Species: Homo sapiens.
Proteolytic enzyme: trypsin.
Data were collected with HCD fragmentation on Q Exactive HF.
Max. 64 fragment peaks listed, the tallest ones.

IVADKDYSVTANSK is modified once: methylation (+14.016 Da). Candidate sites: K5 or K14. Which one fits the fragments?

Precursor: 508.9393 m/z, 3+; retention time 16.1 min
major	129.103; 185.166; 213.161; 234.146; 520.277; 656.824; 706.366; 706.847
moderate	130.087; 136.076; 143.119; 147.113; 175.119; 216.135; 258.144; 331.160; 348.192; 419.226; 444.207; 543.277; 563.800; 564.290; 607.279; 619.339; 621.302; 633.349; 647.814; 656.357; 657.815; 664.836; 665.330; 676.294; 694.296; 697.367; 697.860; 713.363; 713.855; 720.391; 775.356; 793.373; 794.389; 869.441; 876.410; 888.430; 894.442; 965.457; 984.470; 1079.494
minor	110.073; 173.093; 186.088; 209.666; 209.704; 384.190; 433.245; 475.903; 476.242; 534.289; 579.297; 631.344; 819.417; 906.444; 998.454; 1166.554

What is seen for y2 at 234.146, y3 at 348.192 and y5 at 520.277 fits K5 and does not fit K14. The answer is K5, corresponding to IVADK[Methyl]DYSVTANSK.

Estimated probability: 0.85
Annotation:
147.113  y1 +K
234.146  y2 +S
348.192  y3 +N
419.226  y4 +A
520.277  y5 +T
619.339  y6 +V
706.366  y7 +S
869.441  y8 +Y
984.470  y9 +D
563.800  y10++ +K[Methyl]
621.302  y11++ +D
656.824  y12++ +A
213.161  b2 +IV
656.357  b6
819.417  b7 +Y
906.444  b8 +S
129.103  y1-H2O
130.087  y1-NH3
216.135  y2-H2O
331.160  y3-NH3
647.814  y12-H2O++
888.430  b8-H2O
185.166  a2
173.093  int TA
186.088  int AN
258.144  int DK[Methyl]
444.207  int ADK[Methyl]D
136.076  imm(Y)